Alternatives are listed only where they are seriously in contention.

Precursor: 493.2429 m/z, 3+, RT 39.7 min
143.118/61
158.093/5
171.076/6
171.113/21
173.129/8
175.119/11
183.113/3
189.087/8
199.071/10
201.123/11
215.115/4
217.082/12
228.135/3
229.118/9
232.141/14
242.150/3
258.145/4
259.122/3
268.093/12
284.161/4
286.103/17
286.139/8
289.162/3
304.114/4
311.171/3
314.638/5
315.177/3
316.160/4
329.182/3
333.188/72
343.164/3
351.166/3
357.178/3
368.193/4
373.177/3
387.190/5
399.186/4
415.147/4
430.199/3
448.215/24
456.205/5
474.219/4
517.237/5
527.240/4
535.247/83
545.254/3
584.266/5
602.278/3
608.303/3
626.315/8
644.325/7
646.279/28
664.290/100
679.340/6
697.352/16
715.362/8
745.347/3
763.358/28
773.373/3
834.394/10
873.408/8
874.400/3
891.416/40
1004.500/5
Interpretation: GLDTSLGAVQ[Deamidated]SDTGR - high
Precursor mass error: +0.8 ppm
Protein: Mucosal addressin cell adhesion molecule 1 (MADCAM1, Q13477)
Residues: 62-76
Protein's organism: Homo sapiens
Precursor neutral mass: 1476.707 Da
Explained peaks: y1+ = 175.119, y2+ = 232.141, y3+ = 333.188, y4+ = 448.215, y5+ = 535.247, y6+ = 664.290, y7+ = 763.358, y8+ = 834.394, y9+ = 891.416, y10+ = 1004.500, b2+ = 171.113, b3+ = 286.139, b4+ = 387.190, b5+ = 474.219, b7+ = 644.325, b8+ = 715.362, y1-NH3+ = 158.093, y2-NH3+ = 215.115, y3-H2O+ = 315.177, y3-NH3+ = 316.160, y5-H2O+ = 517.237, y5-H2O++ = 259.122, y6-H2O+ = 646.279, y7-H2O+ = 745.347, y7-H2O++ = 373.177, y9-H2O+ = 873.408, b5-H2O+ = 456.205, b7-H2O+ = 626.315, b8-H2O+ = 697.352, a2+ = 143.118, a3+ = 258.145, internal-TS-H2O = 171.076, internal-SL-CO = 173.129, internal-SL-H2O = 183.113, internal-TS = 189.087, internal-DT-H2O = 199.071, internal-SL = 201.123, internal-DT = 217.082, internal-GAV = 228.135, internal-LD = 229.118, internal-LGA = 242.150, internal-DTS-H2O = 286.103, internal-DTS = 304.114, internal-SLGA = 329.182, internal-GAVQ[Deamidated] = 357.178

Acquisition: Sampled organism(s): Homo sapiens. The protease here was trypsin. Dissociation method: HCD.